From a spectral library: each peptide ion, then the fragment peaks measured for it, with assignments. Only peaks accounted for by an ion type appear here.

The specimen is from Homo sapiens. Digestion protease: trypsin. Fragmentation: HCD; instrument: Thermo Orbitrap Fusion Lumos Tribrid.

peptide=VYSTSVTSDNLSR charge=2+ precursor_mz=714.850
136.075:100 = Y immonium
175.119:18 = y1
235.144:74 = a2
263.140:27 = b2
332.158:12 = b3-H2O
489.279:44 = y4
691.336:25 = y6
792.385:74 = y7
891.451:30 = y8
978.489:45 = y9
1079.533:18 = y10
1166.573:26 = y11
Reliability: 0.99

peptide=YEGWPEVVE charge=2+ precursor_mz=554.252
84.044:30 = E-H2O immonium
102.055:36 = E immonium
130.050:38 = y1-H2O
136.076:37 = Y immonium
148.060:100 = y1
247.128:37 = y2
293.113:32 = b2
326.171:60 = internal PEV
350.134:31 = b3
508.218:27 = a4
536.214:20 = b4
Reliability: 0.99

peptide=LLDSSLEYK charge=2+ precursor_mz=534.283
84.044:7 = E-H2O immonium
84.081:9 = K-NH3 immonium
86.096:100 = L/I immonium
88.039:2 = D immonium
102.055:3 = E immonium
129.102:11 = y1-H2O
130.086:5 = y1-NH3
136.075:9 = Y immonium
147.112:7 = y1
173.129:4 = internal SL-CO
183.113:2 = internal SL-H2O
199.180:42 = a2
201.123:5 = internal SL
215.138:2 = internal LE-CO
227.175:7 = b2
229.119:3 = internal LD
243.134:3 = internal LE
272.087:6 = internal DSS-H2O
290.096:3 = internal DSS
310.175:16 = y2
330.164:2 = internal SLE
403.185:3 = internal LDSS
421.208:12 = y7++
439.218:5 = y3
552.309:3 = y4
639.339:2 = y5
726.369:6 = y6
823.371:2 = y7-H2O
841.391:13 = y7
954.469:3 = y8
Reliability: 0.99

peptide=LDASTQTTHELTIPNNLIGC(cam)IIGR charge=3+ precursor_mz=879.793
110.071:4 = H immonium
175.118:8 = y1
184.107:6 = internal PN-CO
201.122:9 = a2
212.103:29 = internal PN
229.094:9 = internal NN
229.118:26 = b2
232.140:17 = y2
267.109:5 = internal HE
300.157:7 = b3
326.146:39 = internal PNN
331.142:8 = internal IGC(cam)
345.224:11 = y3
439.229:27 = internal IPNN
458.308:8 = y4
613.832:6 = y11++
618.338:13 = y5
675.361:100 = y6
788.445:92 = y7
901.530:23 = y8
955.442:9 = b9
1015.570:22 = y9
1084.485:29 = b10
1129.614:18 = y10
1197.575:16 = b11
1209.641:10 = y11-NH3
1226.666:75 = y11
1280.608:31 = b12-H2O
1298.627:14 = b12
1393.686:9 = b13-H2O
1394.700:11 = b13-H2O isotope
1411.703:8 = b13
Reliability: 0.99